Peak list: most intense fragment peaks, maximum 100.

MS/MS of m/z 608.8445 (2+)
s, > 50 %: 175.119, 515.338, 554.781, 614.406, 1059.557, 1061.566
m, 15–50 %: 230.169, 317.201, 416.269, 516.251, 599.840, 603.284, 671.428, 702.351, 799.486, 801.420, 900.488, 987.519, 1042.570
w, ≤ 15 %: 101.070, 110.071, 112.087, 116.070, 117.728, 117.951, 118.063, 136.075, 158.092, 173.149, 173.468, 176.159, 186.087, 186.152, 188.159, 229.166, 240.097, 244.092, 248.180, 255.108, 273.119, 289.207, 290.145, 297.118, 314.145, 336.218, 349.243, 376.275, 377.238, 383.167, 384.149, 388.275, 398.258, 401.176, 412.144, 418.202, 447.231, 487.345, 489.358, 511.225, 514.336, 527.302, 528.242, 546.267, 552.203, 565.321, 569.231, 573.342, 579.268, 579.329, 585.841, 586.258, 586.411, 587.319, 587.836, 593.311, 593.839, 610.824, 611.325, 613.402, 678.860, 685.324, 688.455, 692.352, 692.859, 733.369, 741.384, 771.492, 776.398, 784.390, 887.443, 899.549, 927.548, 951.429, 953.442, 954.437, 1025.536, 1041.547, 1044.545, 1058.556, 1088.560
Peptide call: [+229.1629]-SVVVGQQDR
Reliability: 0.99
Other contenders: none
Mods: a TMT 6/10/11-plex tag on the N-terminus
Molecular formula: C48[13C]4H90N15[15N]O17
Monoisotopic mass: 1215.6774 Da
Share of listed intensity explained: 52%
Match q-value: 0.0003
Taxon: Chaetomium thermophilum
Neutral mass: 1215.674 Da
Fragment annotation: 101.070 = imm. Q; 112.087 = imm. R-NH3; 158.092 = y1-NH3; 175.119 = y1; 186.087 = GQ internal; 230.169 = tag ion; 244.092 = QD internal; 273.119 = y2-NH3; 289.207 = a1; 290.145 = y2; 314.145 = GQQ internal; 317.201 = b1; 388.275 = a2; 398.258 = b2-H2O; 401.176 = y3-NH3; 416.269 = b2; 418.202 = y3; 487.345 = a3; 515.338 = b3; 546.267 = y4; 586.258 = y5-NH3; 586.411 = a4; 599.840 = precursor-H2O++; 603.284 = y5; 614.406 = b4; 671.428 = b5; 685.324 = y6-NH3; 702.351 = y6; 771.492 = a6; 784.390 = y7-NH3; 799.486 = b6; 801.420 = y7; 899.549 = a7; 900.488 = y8; 927.548 = b7; 1025.536 = b8-NH3; 1042.570 = b8

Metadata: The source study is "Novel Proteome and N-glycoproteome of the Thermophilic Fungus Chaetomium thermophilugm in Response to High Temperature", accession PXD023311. The sample was prepared from Thermochaetoides thermophila. enzyme=trypsin. The instrument was Q Exactive Plus, and the fragmentation method was HCD.